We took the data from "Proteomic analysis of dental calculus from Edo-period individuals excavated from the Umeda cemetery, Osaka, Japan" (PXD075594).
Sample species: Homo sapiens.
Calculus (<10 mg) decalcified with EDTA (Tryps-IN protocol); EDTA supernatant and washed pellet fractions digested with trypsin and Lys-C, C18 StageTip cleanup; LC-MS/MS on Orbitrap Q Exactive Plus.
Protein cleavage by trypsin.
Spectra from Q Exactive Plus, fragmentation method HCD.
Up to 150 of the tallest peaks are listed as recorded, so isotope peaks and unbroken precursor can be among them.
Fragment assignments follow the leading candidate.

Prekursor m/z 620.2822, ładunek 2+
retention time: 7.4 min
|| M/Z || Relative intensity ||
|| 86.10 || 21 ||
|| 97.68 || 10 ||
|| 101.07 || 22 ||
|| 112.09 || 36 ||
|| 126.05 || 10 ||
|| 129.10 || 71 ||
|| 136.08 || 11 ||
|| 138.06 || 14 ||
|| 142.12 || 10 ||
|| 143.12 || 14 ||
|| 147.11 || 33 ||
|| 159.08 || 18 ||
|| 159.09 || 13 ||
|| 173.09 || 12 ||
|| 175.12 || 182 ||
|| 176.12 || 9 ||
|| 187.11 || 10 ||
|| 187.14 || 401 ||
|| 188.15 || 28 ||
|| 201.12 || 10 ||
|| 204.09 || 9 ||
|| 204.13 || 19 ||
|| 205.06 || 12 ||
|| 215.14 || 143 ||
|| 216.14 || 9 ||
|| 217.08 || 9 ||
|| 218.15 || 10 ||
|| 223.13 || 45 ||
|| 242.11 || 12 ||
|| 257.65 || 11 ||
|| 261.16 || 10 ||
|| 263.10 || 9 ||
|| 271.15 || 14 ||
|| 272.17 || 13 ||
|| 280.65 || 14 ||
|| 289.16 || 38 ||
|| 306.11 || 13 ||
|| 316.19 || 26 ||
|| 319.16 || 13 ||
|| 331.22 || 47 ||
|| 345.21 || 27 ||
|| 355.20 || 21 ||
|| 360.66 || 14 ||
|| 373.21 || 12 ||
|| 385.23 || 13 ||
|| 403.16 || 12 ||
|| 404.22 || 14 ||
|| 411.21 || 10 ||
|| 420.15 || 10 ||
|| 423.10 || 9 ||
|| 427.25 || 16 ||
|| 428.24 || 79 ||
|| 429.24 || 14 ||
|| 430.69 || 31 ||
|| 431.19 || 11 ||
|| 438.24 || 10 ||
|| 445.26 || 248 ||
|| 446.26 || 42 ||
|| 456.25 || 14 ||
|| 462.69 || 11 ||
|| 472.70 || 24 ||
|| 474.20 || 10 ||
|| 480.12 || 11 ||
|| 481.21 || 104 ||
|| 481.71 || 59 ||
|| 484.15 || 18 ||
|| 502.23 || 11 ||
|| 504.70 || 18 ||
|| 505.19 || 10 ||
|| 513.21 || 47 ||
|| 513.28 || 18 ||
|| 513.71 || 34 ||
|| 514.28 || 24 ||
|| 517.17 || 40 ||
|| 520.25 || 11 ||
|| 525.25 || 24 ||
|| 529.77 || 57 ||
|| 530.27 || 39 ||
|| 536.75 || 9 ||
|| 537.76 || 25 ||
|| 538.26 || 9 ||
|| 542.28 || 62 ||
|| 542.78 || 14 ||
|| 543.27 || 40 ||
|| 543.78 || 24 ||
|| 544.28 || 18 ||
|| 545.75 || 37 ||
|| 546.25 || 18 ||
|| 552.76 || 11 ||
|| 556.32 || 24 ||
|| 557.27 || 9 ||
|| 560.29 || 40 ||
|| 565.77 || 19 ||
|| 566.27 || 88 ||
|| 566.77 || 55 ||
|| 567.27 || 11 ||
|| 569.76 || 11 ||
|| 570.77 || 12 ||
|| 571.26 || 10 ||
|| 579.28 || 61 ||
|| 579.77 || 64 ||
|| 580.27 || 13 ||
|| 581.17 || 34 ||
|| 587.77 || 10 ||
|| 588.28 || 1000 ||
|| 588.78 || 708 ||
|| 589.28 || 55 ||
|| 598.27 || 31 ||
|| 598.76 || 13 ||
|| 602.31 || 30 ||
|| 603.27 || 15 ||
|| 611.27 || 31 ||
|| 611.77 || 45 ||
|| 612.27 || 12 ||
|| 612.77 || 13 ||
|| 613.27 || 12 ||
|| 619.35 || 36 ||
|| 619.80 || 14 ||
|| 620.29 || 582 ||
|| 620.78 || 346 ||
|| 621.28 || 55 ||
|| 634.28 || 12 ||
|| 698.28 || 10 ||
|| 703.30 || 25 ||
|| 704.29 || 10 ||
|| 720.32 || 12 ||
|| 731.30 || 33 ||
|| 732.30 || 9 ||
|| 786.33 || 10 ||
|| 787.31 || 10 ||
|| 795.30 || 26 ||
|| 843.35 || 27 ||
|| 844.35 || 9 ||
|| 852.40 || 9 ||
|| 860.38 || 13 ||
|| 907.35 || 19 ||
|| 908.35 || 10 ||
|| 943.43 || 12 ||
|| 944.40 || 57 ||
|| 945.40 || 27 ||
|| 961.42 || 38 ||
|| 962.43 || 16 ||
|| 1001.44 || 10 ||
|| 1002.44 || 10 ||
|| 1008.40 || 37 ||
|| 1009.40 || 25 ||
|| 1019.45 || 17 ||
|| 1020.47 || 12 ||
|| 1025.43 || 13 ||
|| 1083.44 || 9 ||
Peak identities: 175.12: y1+ +R | 331.22: y2+ +R | 445.26: y3+ +N | 560.29: y4+ +N[Deamidated] | 720.32: y5+ +C[Carbamidomethyl] | 360.66: y5++ | 462.69: y7++ +GM[Oxidation] | 1025.43: y8+ +T | 513.21: y8++ | 569.76: y9++ +I | 215.14: b2+ +TI | 316.19: b3+ +T | 520.25: b5+ +GM[Oxidation] | 795.30: b7+ +C[Carbamidomethyl]N[Deamidated] | 427.25: y3-H2O+ | 428.24: y3-NH3+ | 542.28: y4-H2O+ | 703.30: y5-NH3+ | 860.38: y7-CH4SO+ | 907.35: y7-NH3+ | 430.69: y7-CH4SO++ | 961.42: y8-CH4SO+ | 1008.40: y8-NH3+ | 481.21: y8-CH4SO++ | 504.70: y8-NH3++ | 537.76: y9-CH4SO++ | 355.20: b4-H2O+ | 456.25: b5-CH4SO+ | 502.23: b5-H2O+ | 731.30: b7-CH4SO+ | 187.14: a2+ | 588.28: precursor-CH4SO++ | 611.27: precursor-H2O++ | 611.77: precursor-NH3++ | 306.11: int. TGM[Oxidation] | 423.10: int. M[Oxidation]C[Carbamidomethyl]N[Deamidated] | 480.12: int. GM[Oxidation]C[Carbamidomethyl]N[Deamidated] | 86.10: immonium L/I | 112.09: immonium R-NH3 | 176.12: y1+ isotope | 188.15: a2+ isotope | 216.14: b2+ isotope | 429.24: y3-NH3+ isotope | 431.19: y7-CH4SO++ isotope | 446.26: y3+ isotope | 481.71: y8-CH4SO++ isotope | 513.71: y8++ isotope | 538.26: y9-CH4SO++ isotope | 588.78: precursor-CH4SO++ isotope | 589.28: precursor-CH4SO++ 2nd isotope | 612.27: precursor-NH3++ isotope | 612.77: precursor-NH3++ 2nd isotope | 613.27: precursor-NH3++ 3rd isotope | 732.30: b7-CH4SO+ isotope | 908.35: y7-NH3+ isotope | 962.43: y8-CH4SO+ isotope | 1009.40: y8-NH3+ isotope
Peptide call: TITGM[Oxidation]C[Carbamidomethyl]N[Deamidated]NRR
Chance of being right: 0.99
Alternatives: n/a
Modifications: oxidation on M5, carbamidomethylation on C6 and deamidation on N7
Elemental formula: C46H82N18O18S2
Calculated mass: 1238.5496 Da
Mass error: +0.2 ppm
Explained intensity: 59%
From protein: Myeloperoxidase (MPO, P05164)
Protein's organism: Homo sapiens
Residues the ladder does not order: G4-M5